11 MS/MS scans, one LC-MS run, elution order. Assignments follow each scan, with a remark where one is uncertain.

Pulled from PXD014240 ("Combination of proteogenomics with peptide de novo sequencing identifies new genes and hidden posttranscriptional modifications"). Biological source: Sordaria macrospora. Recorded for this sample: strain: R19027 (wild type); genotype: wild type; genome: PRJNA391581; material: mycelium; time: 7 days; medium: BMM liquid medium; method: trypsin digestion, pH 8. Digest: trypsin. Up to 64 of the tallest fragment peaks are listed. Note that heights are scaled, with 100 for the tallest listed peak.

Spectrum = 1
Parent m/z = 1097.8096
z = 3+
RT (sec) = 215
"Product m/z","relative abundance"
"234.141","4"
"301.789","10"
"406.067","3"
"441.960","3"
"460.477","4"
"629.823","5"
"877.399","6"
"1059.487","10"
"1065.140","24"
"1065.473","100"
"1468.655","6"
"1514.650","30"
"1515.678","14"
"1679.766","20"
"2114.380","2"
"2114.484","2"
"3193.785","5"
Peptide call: unidentified

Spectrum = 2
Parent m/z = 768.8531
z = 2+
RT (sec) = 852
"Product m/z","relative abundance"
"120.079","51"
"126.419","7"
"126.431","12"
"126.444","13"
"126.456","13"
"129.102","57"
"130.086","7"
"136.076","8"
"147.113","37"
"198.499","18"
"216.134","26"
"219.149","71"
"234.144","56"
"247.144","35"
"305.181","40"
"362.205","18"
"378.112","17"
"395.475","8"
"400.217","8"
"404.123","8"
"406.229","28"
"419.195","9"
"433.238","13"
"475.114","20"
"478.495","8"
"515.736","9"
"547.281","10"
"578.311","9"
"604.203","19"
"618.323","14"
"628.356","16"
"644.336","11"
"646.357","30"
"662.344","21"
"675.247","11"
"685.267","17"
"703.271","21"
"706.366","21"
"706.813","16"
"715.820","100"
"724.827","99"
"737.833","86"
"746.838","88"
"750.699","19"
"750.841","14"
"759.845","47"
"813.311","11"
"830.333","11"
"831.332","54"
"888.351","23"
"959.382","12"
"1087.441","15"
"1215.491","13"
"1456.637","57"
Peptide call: unidentified

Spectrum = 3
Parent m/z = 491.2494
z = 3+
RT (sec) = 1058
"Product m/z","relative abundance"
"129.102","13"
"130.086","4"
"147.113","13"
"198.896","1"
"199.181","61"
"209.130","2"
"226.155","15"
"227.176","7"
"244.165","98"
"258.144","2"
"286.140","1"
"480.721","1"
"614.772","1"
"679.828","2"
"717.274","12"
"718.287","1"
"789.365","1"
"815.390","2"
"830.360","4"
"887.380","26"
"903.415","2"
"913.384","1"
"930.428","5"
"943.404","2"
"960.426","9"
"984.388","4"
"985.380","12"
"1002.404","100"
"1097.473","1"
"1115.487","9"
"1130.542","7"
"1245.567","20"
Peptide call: [+42.0106]-MTESSPETPLLPK
Confidence in the match: 45%
Next best: LIFDAM[+15.9949]NEFNIK as its M+1 isotope, 10%
The evidence is split between these peptides.
Peaks accounted for for the leading candidate: 129.102 y1-H2O, 130.086 y1-NH3, 147.113 y1, 199.181 internal-LL-CO, 226.155 y2-H2O, 227.176 internal-LL, 244.165 y2, 984.388 b9-H2O, 1002.404 b9, 1097.473 b10-H2O, 1115.487 b10

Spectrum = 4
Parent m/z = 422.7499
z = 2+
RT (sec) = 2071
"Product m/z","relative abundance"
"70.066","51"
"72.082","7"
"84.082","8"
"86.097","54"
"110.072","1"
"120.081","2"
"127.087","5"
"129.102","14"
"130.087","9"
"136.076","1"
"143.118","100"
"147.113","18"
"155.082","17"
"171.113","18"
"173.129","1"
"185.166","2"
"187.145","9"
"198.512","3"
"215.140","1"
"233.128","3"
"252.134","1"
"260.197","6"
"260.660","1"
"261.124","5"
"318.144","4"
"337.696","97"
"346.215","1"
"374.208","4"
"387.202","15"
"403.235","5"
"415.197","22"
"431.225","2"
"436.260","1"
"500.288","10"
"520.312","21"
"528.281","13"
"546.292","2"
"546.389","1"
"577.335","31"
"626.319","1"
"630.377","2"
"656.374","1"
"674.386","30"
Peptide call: GLPGPYIK
Confidence in the match: 80%
Next best: n/a
Peaks accounted for: 70.066 immonium P, 84.082 immonium K-NH3, 86.097 immonium L/I, 127.087 internal-PG-CO, 129.102 y1-H2O, 130.087 y1-NH3, 136.076 immonium Y, 143.118 a2, 147.113 y1, 155.082 internal-PG, 171.113 b2, 233.128 internal-PY-CO, 252.134 internal-PGP, 260.197 y2, 260.660 y4++, 261.124 internal-PY, 318.144 internal-GPY, 337.696 y6++, 374.208 internal-PYI, 415.197 internal-PGPY, 431.225 internal-GPYI, 520.312 y4, 528.281 internal-PGPYI, 577.335 y5, 674.386 y6

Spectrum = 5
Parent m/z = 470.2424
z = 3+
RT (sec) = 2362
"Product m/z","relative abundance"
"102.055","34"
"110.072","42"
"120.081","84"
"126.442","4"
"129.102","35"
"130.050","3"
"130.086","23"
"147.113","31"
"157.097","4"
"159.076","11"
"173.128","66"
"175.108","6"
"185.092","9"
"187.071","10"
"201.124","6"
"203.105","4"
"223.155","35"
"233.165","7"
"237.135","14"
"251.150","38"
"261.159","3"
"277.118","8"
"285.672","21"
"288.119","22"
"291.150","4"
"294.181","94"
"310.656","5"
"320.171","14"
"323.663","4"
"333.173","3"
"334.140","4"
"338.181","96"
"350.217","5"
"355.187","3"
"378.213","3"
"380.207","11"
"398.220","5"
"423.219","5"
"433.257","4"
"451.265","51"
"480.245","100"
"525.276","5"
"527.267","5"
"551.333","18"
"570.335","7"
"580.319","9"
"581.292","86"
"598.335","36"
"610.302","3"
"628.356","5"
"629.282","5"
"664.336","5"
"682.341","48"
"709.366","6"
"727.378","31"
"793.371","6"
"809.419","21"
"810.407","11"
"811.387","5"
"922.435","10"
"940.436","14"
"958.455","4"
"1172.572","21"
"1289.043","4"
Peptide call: no confident match

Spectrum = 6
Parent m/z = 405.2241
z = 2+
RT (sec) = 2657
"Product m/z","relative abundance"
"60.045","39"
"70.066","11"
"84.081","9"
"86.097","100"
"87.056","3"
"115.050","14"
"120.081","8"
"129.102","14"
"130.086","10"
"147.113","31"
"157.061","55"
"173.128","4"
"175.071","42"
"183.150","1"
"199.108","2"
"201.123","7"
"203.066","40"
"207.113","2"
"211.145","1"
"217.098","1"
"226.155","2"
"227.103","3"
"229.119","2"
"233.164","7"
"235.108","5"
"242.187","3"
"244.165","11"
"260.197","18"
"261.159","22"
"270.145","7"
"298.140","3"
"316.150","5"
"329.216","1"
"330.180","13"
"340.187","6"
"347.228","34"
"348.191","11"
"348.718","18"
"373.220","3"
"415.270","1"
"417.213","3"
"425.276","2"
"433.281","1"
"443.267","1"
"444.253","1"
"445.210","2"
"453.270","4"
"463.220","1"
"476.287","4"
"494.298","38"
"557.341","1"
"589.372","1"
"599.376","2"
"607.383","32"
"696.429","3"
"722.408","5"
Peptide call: no peptide assigned

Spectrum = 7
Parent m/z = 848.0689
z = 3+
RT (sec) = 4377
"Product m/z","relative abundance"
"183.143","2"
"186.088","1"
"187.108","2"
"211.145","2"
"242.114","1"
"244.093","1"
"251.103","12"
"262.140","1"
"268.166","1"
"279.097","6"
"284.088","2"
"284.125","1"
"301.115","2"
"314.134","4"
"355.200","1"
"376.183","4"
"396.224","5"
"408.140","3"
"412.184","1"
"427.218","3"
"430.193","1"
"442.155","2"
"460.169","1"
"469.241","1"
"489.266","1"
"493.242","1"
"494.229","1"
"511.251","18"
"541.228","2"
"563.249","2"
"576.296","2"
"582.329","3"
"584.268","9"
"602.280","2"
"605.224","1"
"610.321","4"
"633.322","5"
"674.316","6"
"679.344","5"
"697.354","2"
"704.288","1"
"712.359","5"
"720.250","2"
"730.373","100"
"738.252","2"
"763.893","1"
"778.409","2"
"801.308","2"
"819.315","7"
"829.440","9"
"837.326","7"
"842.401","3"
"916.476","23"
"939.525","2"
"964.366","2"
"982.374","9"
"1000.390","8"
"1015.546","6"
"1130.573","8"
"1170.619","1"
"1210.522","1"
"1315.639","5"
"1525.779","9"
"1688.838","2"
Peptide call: no reliable match

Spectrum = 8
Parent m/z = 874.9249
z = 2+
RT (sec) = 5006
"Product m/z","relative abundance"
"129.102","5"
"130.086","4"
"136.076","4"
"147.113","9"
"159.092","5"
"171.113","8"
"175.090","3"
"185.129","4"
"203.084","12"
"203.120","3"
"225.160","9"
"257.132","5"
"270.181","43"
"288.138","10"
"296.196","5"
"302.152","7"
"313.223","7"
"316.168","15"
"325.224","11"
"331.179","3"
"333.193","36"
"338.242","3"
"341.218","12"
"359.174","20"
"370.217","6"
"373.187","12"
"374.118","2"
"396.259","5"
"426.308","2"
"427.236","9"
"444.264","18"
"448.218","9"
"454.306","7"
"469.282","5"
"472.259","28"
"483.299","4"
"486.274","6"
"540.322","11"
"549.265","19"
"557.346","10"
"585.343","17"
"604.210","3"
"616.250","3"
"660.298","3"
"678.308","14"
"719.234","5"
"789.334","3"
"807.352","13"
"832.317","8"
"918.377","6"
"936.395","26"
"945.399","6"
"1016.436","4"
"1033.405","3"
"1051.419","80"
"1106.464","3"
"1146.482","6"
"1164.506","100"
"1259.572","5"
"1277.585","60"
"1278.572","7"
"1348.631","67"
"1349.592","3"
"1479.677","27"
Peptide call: unknown

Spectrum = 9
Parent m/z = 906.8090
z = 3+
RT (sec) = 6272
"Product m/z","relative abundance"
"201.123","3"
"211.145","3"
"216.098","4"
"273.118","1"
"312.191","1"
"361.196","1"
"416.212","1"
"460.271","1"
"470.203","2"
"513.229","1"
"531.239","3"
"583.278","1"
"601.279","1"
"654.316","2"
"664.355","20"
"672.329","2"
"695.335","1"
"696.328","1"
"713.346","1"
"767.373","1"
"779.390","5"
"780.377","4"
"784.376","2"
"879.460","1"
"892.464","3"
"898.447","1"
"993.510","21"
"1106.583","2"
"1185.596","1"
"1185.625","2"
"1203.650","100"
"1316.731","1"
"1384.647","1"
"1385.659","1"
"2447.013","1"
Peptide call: no reliable match

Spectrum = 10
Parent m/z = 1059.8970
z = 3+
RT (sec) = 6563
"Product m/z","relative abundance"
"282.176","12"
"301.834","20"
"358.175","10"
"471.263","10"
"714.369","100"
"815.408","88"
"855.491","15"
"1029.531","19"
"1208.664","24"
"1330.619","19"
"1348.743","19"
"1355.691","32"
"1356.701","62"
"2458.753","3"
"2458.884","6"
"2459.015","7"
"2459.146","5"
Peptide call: no reliable match

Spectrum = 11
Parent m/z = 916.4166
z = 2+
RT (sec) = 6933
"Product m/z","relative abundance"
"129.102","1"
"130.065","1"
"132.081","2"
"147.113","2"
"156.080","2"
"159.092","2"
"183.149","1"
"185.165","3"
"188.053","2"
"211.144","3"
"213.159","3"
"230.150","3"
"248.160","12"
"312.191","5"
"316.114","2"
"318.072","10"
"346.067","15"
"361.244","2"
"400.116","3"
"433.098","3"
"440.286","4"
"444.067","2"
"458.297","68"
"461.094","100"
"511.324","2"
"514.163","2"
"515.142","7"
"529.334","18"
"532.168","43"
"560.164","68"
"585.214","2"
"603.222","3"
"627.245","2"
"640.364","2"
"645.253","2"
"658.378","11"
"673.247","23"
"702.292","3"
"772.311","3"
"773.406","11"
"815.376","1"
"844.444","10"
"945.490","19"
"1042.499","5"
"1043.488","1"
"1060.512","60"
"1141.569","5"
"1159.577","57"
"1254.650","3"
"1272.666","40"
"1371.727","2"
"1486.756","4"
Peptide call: not identified